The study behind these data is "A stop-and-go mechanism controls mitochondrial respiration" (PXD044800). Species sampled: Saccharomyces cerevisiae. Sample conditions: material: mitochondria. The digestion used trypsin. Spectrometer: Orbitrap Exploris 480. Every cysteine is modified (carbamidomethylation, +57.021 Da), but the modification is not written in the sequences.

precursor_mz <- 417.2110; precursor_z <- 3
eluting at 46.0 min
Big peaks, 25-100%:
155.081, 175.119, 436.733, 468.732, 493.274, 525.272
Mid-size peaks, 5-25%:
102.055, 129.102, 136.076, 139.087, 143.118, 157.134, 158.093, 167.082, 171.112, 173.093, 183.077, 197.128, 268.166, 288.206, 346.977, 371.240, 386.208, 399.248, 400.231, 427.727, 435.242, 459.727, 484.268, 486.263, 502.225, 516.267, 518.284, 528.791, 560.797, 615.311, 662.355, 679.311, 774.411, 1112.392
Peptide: EAITREDM[Oxidation]IR - 99%
PTMs: oxidation on M8 | Chemical formula: C50H88N16O19S | Calculated monoisotopic mass: 1248.6132 Da | Precursor mass error: -1.7 ppm | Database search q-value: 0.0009 | Protein: Mitochondrial inner membrane m-AAA protease component YTA10 (AFG3, P39925) | Organism: Saccharomyces cerevisiae | Residues the ladder does not order: T4-R5, E6-D7
Annotated peaks: 102.055 a_1; 158.093 y_1-NH3; 173.093 a_2; 175.119 y_1; 183.077 b_2-H2O; 288.206 y_2; 371.240 y_3-CH4SO; 435.242 y_3; 436.733 y_7-CH4SO++; 459.727 y_7-H2O++; 468.732 y_7++; 493.274 y_8-CH4SO++; 502.225 int(TRED); 516.267 y_8-H2O++; 525.272 y_8++; 560.797 y_9++; 615.311 y_5-CH4SO; 679.311 y_5